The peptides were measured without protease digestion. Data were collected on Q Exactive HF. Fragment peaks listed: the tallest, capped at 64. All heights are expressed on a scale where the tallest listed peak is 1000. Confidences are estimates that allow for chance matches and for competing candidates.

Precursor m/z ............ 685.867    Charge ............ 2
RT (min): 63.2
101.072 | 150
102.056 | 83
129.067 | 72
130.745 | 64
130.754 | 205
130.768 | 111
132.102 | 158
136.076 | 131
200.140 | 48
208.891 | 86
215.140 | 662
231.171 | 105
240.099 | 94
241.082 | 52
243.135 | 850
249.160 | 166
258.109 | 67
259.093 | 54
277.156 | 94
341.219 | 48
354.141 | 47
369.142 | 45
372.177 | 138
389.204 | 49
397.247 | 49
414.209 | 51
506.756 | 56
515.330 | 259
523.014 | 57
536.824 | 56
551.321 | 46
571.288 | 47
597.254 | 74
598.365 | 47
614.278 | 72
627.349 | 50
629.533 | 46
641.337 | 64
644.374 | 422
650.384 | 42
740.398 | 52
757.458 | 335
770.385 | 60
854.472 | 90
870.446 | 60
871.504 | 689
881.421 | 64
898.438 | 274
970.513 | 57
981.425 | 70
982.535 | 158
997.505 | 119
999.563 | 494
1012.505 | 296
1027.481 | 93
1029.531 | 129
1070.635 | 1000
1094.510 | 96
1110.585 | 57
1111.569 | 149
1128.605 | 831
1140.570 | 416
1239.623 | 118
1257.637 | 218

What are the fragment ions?
243.14 -> b2; 1128.61 -> y9; 871.50 -> y7; 215.14 -> a2; 999.56 -> y8; 644.37 -> y5; 1140.57 -> b9; 757.46 -> y6; 1012.51 -> b8; 515.33 -> y4; 1257.64 -> y10; 132.10 -> y1; 982.54 -> y8-NH3; 101.07 -> imm Q; 1111.57 -> y9-NH3; 372.18 -> b3; 1239.62 -> b10; 231.17 -> y2; 240.10 -> EQ-H2O internal; 854.47 -> y7-NH3; 102.06 -> imm E; 597.25 -> b5-NH3; 614.28 -> b5; 258.11 -> EQ internal; 1110.59 -> y9-H2O; 506.76 -> b8++; 259.09 -> EE internal; 241.08 -> EE-H2O internal; 414.21 -> ERQ internal; 627.35 -> y5-NH3; 341.22 -> y3-H2O

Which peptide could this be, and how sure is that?
IEEQNLERQVL, near certain

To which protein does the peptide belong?
Genetic suppressor element 1 (GSE1, Q14687), residues 1137 to 1147.

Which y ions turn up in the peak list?
y1, y2, y4, y5, y6, y7, y8, y9 and y10.

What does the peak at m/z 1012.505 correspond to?
The peak at m/z 1012.505 is the ion b8, which here means the first 8 residues (IEEQNLER), charge 1+.

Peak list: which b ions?
b2, b3, b5, b8, b9 and b10.